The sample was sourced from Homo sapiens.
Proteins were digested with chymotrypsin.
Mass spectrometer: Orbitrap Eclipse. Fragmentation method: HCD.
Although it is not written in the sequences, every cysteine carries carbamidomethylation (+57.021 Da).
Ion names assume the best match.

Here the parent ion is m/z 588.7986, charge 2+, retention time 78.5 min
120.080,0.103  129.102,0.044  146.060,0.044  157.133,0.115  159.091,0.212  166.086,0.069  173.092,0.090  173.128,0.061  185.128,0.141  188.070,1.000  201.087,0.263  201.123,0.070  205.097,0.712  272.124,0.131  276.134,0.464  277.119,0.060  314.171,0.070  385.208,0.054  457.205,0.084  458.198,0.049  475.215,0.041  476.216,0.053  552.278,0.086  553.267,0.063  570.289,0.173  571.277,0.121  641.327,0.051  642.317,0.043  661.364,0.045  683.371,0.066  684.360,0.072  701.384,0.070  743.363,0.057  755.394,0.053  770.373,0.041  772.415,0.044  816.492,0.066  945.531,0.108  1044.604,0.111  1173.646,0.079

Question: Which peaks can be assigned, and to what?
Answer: 205.097 -> y1, 276.134 -> y2, 476.216 -> y4, 201.123 -> b2, 701.384 -> b7, 772.415 -> b8, 458.198 -> y4-H2O, 642.317 -> y6-H2O, 743.363 -> y7-H2O, 570.289 -> b6-H2O, 571.277 -> b6-NH3, 683.371 -> b7-H2O, 684.360 -> b7-NH3, 755.394 -> b8-NH3, 173.128 -> a2, 157.133 -> int. AI-CO, 173.092 -> int. TA, 185.128 -> int. AI, 201.087 -> int. AE, 272.124 -> int. AEA, 314.171 -> int. IAE, 385.208 -> int. AIAE, 159.091 -> imm. W

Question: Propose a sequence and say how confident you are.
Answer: LSNTTAIAEAW
Probability: 99%

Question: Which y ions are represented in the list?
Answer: y1, y2 and y4.

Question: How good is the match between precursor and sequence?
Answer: Taking 588.7984 as the calculated m/z, the error equals +0.3 ppm.